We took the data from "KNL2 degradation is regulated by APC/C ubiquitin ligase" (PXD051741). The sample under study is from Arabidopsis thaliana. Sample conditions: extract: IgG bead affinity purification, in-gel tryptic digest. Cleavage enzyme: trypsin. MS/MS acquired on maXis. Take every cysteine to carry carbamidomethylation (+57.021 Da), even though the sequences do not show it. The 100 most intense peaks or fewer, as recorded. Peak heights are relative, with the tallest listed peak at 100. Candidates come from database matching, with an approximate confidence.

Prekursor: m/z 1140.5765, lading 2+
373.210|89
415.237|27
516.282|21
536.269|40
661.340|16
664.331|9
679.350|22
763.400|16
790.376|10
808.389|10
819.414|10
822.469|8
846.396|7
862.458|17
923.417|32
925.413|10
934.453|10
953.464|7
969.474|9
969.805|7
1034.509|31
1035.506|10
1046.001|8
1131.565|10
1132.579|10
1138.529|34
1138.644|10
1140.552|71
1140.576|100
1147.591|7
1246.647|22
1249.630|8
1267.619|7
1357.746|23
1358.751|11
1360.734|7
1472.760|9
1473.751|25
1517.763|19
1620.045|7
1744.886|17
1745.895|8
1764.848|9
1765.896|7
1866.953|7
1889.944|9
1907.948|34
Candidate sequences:
  VIMATYEDPLLGDVQVYPEK (0.99)
Theoretical neutral mass: 2279.1395 Da; Error: -0.5 ppm; Matched intensity: 69%; Bond coverage: 11 of 19; Protein match: Elongation factor 2 (LOS1, Q9ASR1); Residues: 187-206; Measured neutral mass: 2279.138 Da; Order not fixed by the main ion series: V1-A4, P9-L10, G12-D13, Q15-V16, P18-K20
Fragment ions: y3 at 373.210, b4 at 415.237, b5 at 516.282, y4 at 536.269, b6-H2O at 661.340, b6 at 679.350, y6 at 763.400, b7-H2O at 790.376, b7 at 808.389, y7 at 862.458, b8 at 923.417, y9 at 1034.509, y9 isotope at 1035.506, precursor-H2O^2 at 1131.565, precursor^2 at 1140.576, y10 at 1147.591, b11 at 1246.647, y12 at 1357.746, y12 isotope at 1358.751, y13 at 1472.760, b14 at 1517.763, b16 at 1744.886, b16 isotope at 1745.895, y15 at 1764.848, b17-H2O at 1889.944, b17 at 1907.948